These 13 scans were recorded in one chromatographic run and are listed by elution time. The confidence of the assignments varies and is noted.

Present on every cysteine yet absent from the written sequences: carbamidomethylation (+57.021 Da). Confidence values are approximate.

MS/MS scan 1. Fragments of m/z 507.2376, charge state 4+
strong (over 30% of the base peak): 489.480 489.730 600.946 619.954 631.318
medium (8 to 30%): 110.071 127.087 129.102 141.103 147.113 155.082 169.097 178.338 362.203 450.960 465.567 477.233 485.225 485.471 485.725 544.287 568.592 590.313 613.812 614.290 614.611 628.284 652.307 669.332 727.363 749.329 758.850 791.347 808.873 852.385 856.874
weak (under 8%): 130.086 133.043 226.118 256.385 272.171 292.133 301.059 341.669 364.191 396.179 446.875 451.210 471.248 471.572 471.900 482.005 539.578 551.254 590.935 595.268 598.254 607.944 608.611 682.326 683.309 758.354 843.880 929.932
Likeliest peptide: APGPSTCQKEN[Deamidated]QHLDSQK, tentative, 40% or APGPSTCQ[Deamidated]KENQHLDSQK, doubtful, 30% or APGPSTCQKENQ[Deamidated]HLDSQK, doubtful, 30%
The fragments leave the site open.
Taxon: Homo sapiens
Measured neutral mass: 2024.921 Da
Ions assigned under the best match:
147.113,y(1) +K
362.203,y(3) +SQ
477.233,y(4) +D
590.313,y(5) +L
727.363,y(6) +H
364.191,y(6)++
485.725,y(8)++ +N[Deamidated]Q
614.290,y(10)++ +KE
758.354,y(12)++ +CQ
808.873,y(13)++ +T
539.578,y(13)+++
852.385,y(14)++ +S
568.592,y(14)+++
600.946,y(15)+++ +P
450.960,y(15)++++
619.954,y(16)+++ +G
652.307,y(17)+++ +P
489.480,y(17)++++
169.097,b(2) +AP
226.118,b(3) +G
129.102,y(1)-H2O
130.086,y(1)-NH3
669.332,y(11)-H2O++
749.329,y(12)-H2O++
843.880,y(14)-NH3++
141.103,a(2)
127.087,int. PG-CO
155.082,int. PG
110.071,H immonium
133.043,C(cam) immonium
451.210,y(15)++++ isotope
489.730,y(17)++++ isotope
758.850,y(12)++ isotope

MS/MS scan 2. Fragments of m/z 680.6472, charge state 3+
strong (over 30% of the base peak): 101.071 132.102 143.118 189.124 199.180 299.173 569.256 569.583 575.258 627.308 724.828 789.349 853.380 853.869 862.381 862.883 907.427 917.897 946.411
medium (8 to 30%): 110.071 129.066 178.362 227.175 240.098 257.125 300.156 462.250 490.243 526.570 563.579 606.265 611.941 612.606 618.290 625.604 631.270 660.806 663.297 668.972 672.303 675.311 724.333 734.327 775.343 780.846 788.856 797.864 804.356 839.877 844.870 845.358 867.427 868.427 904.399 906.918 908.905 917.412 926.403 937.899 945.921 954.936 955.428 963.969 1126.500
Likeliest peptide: QQLHGQEQGHHGQEEQGL, fairly confident, 90%
Calculated monoisotopic mass: 2038.9205 Da
Precursor error: -0.4 ppm
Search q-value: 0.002
Taxon: Homo sapiens
Measured neutral mass: 2038.920 Da
Ions assigned:
132.102,y(1) +L
189.124,y(2) +G
575.258,y(5) +EEQ
257.125,b(2) +QQ
797.864,b(14)++
862.381,b(15)++ +E
926.403,b(16)++ +Q
954.936,b(17)++ +G
299.173,y(3)-H2O
300.156,y(3)-NH3
240.098,b(2)-NH3
490.243,b(4)-NH3
675.311,b(6)-NH3
804.356,b(7)-NH3
1126.500,b(10)-NH3
660.806,b(12)-NH3++
724.333,b(13)-H2O++
724.828,b(13)-NH3++
788.856,b(14)-H2O++
789.349,b(14)-NH3++
853.380,b(15)-H2O++
853.869,b(15)-NH3++
917.412,b(16)-H2O++
917.897,b(16)-NH3++
945.921,b(17)-H2O++
946.411,b(17)-NH3++
101.071,a(1)
110.071,H immonium
862.883,b(15)++ isotope

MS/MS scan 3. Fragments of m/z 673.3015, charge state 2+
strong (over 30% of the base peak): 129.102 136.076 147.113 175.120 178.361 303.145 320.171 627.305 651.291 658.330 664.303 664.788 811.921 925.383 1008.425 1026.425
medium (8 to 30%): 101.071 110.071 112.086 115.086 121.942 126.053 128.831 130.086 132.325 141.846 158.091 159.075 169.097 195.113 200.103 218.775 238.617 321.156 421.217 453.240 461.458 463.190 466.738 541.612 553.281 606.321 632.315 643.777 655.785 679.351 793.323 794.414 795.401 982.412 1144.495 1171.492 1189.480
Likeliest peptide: YRTPNCSQ[Deamidated]YR, fairly confident, 90% or YRTPN[Deamidated]CSQYR, doubtful, 5%
The fragments leave the site open.
Calculated monoisotopic mass: 1344.5881 Da
Precursor error: +0.3 ppm
Taxon: Homo sapiens
Measured neutral mass: 1344.588 Da
Ions assigned under the best match:
175.120,y(1) +R
925.383,y(7)
463.190,y(7)++
1026.425,y(8) +T
320.171,b(2) +YR
421.217,b(3) +T
632.315,b(5) +PN
1008.425,b(8) +CSQ[Deamidated]
1171.492,b(9) +Y
158.091,y(1)-NH3
321.156,y(2)-NH3
303.145,b(2)-NH3
664.303,p-H2O++
664.788,p-NH3++
112.086,R-NH3 immonium
136.076,Y immonium

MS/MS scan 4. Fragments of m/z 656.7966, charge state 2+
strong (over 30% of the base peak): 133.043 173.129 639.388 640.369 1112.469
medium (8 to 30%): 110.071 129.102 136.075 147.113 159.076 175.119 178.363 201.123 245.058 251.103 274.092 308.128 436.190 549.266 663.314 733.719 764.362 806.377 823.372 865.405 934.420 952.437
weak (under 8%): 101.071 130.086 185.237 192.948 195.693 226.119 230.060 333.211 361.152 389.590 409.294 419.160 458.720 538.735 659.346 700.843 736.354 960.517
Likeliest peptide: SICSTTNIQ[Deamidated]CK, confident, 98%
Calculated monoisotopic mass: 1311.5799 Da
Precursor error: -0.9 ppm
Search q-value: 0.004
Taxon: Homo sapiens
Measured neutral mass: 1311.579 Da
Ions assigned:
147.113,y(1) +K
436.190,y(3) +Q[Deamidated]C
549.266,y(4) +I
663.314,y(5) +N
764.362,y(6) +T
865.405,y(7) +T
952.437,y(8) +S
1112.469,y(9) +C
201.123,b(2) +SI
361.152,b(3) +C
129.102,y(1)-H2O
130.086,y(1)-NH3
419.160,y(3)-NH3
934.420,y(8)-H2O
173.129,a(2)
133.043,C(cam) immonium

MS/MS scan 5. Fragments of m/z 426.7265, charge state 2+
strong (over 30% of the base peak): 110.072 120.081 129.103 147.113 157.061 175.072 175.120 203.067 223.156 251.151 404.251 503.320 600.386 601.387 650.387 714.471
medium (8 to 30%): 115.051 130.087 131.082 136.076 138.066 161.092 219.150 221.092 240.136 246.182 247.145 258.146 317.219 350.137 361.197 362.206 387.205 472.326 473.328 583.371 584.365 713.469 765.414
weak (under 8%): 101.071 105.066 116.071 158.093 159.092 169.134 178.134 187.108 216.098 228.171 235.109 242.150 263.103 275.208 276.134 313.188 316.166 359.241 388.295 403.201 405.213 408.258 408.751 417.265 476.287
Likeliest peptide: SDFVSAVK, confident, 99%
Calculated monoisotopic mass: 851.4389 Da
Precursor error: -0.5 ppm
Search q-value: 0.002
Taxon: Homo sapiens
Measured neutral mass: 851.438 Da
Ions assigned:
147.113,y(1) +K
246.182,y(2) +V
317.219,y(3) +A
404.251,y(4) +S
503.320,y(5) +V
650.387,y(6) +F
765.414,y(7) +D
203.067,b(2) +SD
350.137,b(3) +F
129.103,y(1)-H2O
130.087,y(1)-NH3
228.171,y(2)-H2O
175.072,a(2)
240.136,int. VSA-H2O
258.146,int. VSA
405.213,int. FVSA
120.081,F immonium

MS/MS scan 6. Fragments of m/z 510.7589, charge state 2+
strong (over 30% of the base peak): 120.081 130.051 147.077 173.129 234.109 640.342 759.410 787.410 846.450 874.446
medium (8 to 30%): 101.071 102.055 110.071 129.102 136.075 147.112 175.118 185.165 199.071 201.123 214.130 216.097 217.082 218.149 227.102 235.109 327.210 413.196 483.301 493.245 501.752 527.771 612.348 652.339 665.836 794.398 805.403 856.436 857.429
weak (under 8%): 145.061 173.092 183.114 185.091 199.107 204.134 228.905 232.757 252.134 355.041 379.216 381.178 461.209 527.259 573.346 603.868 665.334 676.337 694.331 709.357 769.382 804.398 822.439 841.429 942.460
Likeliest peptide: GRLPSEFSQ, confident, 99%
Calculated monoisotopic mass: 1019.5036 Da
Precursor error: -0.4 ppm
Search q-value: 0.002
Taxon: Homo sapiens
Measured neutral mass: 1019.503 Da
Ions assigned:
147.077,y(1) +Q
234.109,y(2) +S
381.178,y(3) +F
214.130,b(2) +GR
640.342,b(6)
787.410,b(7) +F
874.446,b(8) +S
130.051,y(1)-NH3
216.097,y(2)-H2O
217.082,y(2)-NH3
856.436,b(8)-H2O
612.348,a(6)
846.450,a(8)
501.752,p-H2O++
185.091,int. PS
235.109,int. FS
101.071,Q immonium
102.055,E immonium
120.081,F immonium

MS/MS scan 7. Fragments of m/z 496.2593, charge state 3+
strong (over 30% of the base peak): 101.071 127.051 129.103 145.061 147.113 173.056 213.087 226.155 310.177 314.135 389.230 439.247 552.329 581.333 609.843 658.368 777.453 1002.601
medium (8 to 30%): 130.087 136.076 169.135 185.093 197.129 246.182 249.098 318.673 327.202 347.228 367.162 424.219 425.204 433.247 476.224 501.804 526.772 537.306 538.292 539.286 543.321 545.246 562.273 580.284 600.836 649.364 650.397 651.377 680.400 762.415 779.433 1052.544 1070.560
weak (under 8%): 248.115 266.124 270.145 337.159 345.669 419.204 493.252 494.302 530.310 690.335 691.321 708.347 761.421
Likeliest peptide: QHLGGSQQLLN[Deamidated]YK, confident, 98%
Calculated monoisotopic mass: 1485.7576 Da
Precursor error: -1.0 ppm
Taxon: Homo sapiens
Measured neutral mass: 1485.756 Da
Ions assigned:
147.113,y(1) +K
310.177,y(2) +Y
425.204,y(3) +N[Deamidated]
538.292,y(4) +L
651.377,y(5) +L
779.433,y(6) +Q
266.124,b(2) +QH
493.252,b(5) +LGG
580.284,b(6) +S
708.347,b(7) +Q
129.103,y(1)-H2O
130.087,y(1)-NH3
762.415,y(6)-NH3
248.115,b(2)-H2O
249.098,b(2)-NH3
419.204,b(4)-NH3
476.224,b(5)-NH3
562.273,b(6)-H2O
690.335,b(7)-H2O
691.321,b(7)-NH3
345.669,b(7)-H2O++
101.071,a(1)
136.076,Y immonium

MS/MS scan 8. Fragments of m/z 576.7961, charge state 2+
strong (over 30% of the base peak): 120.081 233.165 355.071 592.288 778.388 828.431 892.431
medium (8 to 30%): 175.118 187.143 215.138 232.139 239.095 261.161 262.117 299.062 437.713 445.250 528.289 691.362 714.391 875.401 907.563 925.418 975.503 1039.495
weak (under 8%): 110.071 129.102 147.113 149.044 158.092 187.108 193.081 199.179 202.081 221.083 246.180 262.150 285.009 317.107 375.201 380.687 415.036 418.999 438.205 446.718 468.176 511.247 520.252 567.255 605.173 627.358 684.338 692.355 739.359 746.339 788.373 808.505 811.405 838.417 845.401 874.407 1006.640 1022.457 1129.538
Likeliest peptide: LFNSVM[Oxidation]NVGR, confident, 99%
Calculated monoisotopic mass: 1151.5757 Da
Precursor error: +1.7 ppm
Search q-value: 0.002
Measured neutral mass: 1151.578 Da
Ions assigned:
175.118,y(1) +R
232.139,y(2) +G
445.250,y(4) +NV
592.288,y(5) +M[Oxidation]
691.362,y(6) +V
778.388,y(7) +S
892.431,y(8) +N
446.718,y(8)++
1039.495,y(9) +F
520.252,y(9)++
261.161,b(2) +LF
375.201,b(3) +N
158.092,y(1)-NH3
528.289,y(5)-CH4SO
627.358,y(6)-CH4SO
714.391,y(7)-CH4SO
380.687,y(7)-H2O++
828.431,y(8)-CH4SO
874.407,y(8)-H2O
875.401,y(8)-NH3
437.713,y(8)-H2O++
438.205,y(8)-NH3++
975.503,y(9)-CH4SO
1022.457,y(9)-NH3
511.247,y(9)-H2O++
233.165,a(2)
187.108,int. SV
202.081,int. NS
262.117,int. FN
120.081,F immonium

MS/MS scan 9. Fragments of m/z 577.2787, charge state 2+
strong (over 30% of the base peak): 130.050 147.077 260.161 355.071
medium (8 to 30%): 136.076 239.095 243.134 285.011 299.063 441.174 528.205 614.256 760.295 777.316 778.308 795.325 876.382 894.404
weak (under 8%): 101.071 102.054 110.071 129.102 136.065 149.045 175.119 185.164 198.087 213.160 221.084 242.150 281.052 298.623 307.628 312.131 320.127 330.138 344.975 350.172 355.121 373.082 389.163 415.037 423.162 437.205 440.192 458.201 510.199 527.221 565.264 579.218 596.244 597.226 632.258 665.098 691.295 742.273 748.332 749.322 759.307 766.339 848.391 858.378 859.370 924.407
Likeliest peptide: QGGSQSSYVLQ, confident, 99%
Calculated monoisotopic mass: 1152.5411 Da
Precursor error: +1.5 ppm
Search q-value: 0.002
Measured neutral mass: 1152.543 Da
Ions assigned:
147.077,y(1) +Q
260.161,y(2) +L
330.138,b(4)
458.201,b(5) +Q
632.258,b(7) +SS
795.325,b(8) +Y
894.404,b(9) +V
130.050,y(1)-NH3
242.150,y(2)-H2O
243.134,y(2)-NH3
312.131,b(4)-H2O
440.192,b(5)-H2O
441.174,b(5)-NH3
527.221,b(6)-H2O
528.205,b(6)-NH3
614.256,b(7)-H2O
777.316,b(8)-H2O
778.308,b(8)-NH3
876.382,b(9)-H2O
101.071,a(1)
185.164,int. VL-CO
213.160,int. VL
350.172,int. SYV
437.205,int. SSYV
136.076,Y immonium

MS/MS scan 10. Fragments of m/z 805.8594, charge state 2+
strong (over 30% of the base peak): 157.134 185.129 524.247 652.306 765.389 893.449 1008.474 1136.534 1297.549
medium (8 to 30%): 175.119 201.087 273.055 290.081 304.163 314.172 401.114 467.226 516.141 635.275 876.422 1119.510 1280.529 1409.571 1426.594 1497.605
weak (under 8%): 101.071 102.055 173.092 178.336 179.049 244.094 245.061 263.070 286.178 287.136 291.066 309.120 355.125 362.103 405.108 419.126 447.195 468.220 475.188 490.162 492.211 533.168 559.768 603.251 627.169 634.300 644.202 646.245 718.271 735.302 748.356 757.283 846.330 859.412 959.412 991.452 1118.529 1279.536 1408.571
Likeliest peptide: LAECQ[Deamidated]DQLQGYER, confident, 98%
Calculated monoisotopic mass: 1609.7042 Da
Precursor error: +0.0 ppm
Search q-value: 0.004
Taxon: Homo sapiens
Measured neutral mass: 1609.704 Da
Ions assigned:
175.119,y(1) +R
304.163,y(2) +E
467.226,y(3) +Y
524.247,y(4) +G
652.306,y(5) +Q
765.389,y(6) +L
893.449,y(7) +Q
1008.474,y(8) +D
1297.549,y(10) +CQ[Deamidated]
1426.594,y(11) +E
185.129,b(2) +LA
314.172,b(3) +E
603.251,b(5) +CQ[Deamidated]
718.271,b(6) +D
846.330,b(7) +Q
959.412,b(8) +L
287.136,y(2)-NH3
634.300,y(5)-H2O
635.275,y(5)-NH3
748.356,y(6)-NH3
876.422,y(7)-NH3
991.452,y(8)-NH3
1119.510,y(9)-H2O
1279.536,y(10)-H2O
1280.529,y(10)-NH3
1408.571,y(11)-H2O
1409.571,y(11)-NH3
157.134,a(2)
286.178,a(3)
173.092,int. AE-CO
201.087,int. AE
244.094,int. DQ
290.081,int. EC
401.114,int. ECQ[Deamidated]-H2O
405.108,int. CQ[Deamidated]D
419.126,int. ECQ[Deamidated]
490.162,int. AECQ[Deamidated]
533.168,int. CQ[Deamidated]DQ
101.071,Q immonium
102.055,E immonium

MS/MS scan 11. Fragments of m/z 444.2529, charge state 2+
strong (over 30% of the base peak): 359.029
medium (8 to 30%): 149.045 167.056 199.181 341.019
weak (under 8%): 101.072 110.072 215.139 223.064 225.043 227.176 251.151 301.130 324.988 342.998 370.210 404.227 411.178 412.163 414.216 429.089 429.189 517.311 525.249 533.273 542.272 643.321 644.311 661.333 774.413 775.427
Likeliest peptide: LIQYHLT, fairly confident, 85%
Calculated monoisotopic mass: 886.4913 Da
Precursor error: -0.0 ppm
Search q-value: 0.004
Taxon: Homo sapiens
Measured neutral mass: 886.491 Da
Ions assigned:
370.210,y(3) +HLT
533.273,y(4) +Y
661.333,y(5) +Q
774.413,y(6) +I
227.176,b(2) +LI
215.139,y(2)-H2O
643.321,y(5)-H2O
644.311,y(5)-NH3
199.181,a(2)
101.072,Q immonium
110.072,H immonium

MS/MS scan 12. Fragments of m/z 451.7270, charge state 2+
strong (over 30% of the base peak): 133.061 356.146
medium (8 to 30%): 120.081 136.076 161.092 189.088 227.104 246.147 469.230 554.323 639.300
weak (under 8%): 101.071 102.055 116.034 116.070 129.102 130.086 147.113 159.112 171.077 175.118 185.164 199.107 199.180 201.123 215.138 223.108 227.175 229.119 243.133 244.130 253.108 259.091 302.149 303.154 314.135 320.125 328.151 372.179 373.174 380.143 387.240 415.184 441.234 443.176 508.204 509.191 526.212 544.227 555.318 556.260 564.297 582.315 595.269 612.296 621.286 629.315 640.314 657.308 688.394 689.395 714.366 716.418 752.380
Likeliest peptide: TSPEELLN, confident, 98%
Calculated monoisotopic mass: 901.4393 Da
Precursor error: +0.2 ppm
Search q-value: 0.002
Measured neutral mass: 901.439 Da
Ions assigned:
133.061,y(1) +N
246.147,y(2) +L
714.366,y(6)
189.088,b(2) +TS
415.184,b(4) +PE
544.227,b(5) +E
657.308,b(6) +L
116.034,y(1)-NH3
229.119,y(2)-NH3
171.077,b(2)-H2O
526.212,b(5)-H2O
639.300,b(6)-H2O
752.380,b(7)-H2O
161.092,a(2)
629.315,a(6)
199.107,int. PE-CO
199.180,int. LL-CO
215.138,int. EL-CO
227.104,int. PE
227.175,int. LL
243.133,int. EL
259.091,int. EE
314.135,int. SPE
356.146,int. PEE
372.179,int. EEL
443.176,int. SPEE
469.230,int. PEEL
582.315,int. PEELL
102.055,E immonium

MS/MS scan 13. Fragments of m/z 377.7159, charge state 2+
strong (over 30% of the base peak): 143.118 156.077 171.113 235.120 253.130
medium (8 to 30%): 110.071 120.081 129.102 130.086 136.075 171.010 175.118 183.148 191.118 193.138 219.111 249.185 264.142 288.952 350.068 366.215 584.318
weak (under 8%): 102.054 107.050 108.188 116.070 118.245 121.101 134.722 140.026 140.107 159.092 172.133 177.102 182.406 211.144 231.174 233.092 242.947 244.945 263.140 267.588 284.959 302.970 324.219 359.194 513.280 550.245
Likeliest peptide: GLAFLPH, fairly confident, 95%
Calculated monoisotopic mass: 753.4174 Da
Precursor error: -0.1 ppm
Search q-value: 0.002
Taxon: Homo sapiens
Measured neutral mass: 753.417 Da
Ions assigned:
156.077,y(1) +H
253.130,y(2) +P
366.215,y(3) +L
513.280,y(4) +F
584.318,y(5) +A
171.113,b(2) +GL
235.120,y(2)-H2O
143.118,a(2)
183.148,int. LP-CO
191.118,int. AF-CO
211.144,int. LP
219.111,int. AF
110.071,H immonium
120.081,F immonium

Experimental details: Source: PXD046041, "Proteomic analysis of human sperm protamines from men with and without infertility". The specimen is from Homo sapiens. Hypotonic sperm lysis, reduction/alkylation, HCl acid extraction and TCA precipitation of protamines; SDS-PAGE protamine 1/2 bands digested with trypsin, chymotrypsin or elastase; nanoLC C18 30 min gradient, Orbitrap Fusion Lumos data-dependent MS/MS. The sample: material: sperm; extract: acid-extracted protamines, gel bands of protamine 1 and 2. Digestion was done with trypsin. Instrument | Orbitrap Fusion Lumos.